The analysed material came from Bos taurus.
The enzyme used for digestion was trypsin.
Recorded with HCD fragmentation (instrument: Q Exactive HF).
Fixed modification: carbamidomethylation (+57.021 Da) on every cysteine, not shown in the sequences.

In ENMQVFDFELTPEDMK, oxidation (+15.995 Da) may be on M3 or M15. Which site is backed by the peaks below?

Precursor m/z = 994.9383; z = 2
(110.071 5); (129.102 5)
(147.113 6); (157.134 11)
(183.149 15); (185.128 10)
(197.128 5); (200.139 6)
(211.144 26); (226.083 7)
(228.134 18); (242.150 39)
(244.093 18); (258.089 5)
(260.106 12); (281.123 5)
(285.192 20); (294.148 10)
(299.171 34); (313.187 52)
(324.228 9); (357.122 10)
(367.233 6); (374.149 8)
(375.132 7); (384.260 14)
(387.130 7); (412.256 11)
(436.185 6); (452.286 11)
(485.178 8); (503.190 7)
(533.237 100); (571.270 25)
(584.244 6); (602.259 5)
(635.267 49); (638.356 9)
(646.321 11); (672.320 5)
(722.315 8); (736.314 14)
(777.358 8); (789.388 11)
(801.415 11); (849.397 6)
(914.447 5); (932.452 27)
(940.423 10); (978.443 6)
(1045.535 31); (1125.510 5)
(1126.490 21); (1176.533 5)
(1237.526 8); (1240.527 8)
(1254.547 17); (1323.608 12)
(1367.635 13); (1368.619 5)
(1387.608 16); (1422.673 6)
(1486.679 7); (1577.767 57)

The site of modification is M15; the peptide is ENMQVFDFELTPEDM(ox)K. ion(s): y5 at 635.267, y6 at 736.314 and y11 at 1387.608 | fits: M15 | does not fit: M3.

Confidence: 99%
Identified fragments: y1 147.113, y2 294.148, y5 635.267, y6 736.314, y7 849.397, y8 978.443, y9 1125.510, y10 1240.527, y11 1387.608, y12 1486.679, b2 244.093, b3 375.132, b4 503.190, b5 602.259, y1-H2O 129.102, y5-CH4SO 571.270, y6-CH4SO 672.320, y8-CH4SO 914.447, y10-CH4SO 1176.533, y11-CH4SO 1323.608, y12-CH4SO 1422.673, b2-H2O 226.083, b3-H2O 357.122, b4-H2O 485.178, b5-H2O 584.244, internal-NMQ 374.149
Apparently also in the isolation window: AIGAVPLIQGEYMIPCEK (2+, m/z 995.01): b2 185.128, b3 242.150, b4 313.187, b5 412.256, y3 436.185, y4 533.237, y5 646.321, y6 777.358, y7 940.423, y9 1126.490, y10 1254.547, y11 1367.635, y13 1577.767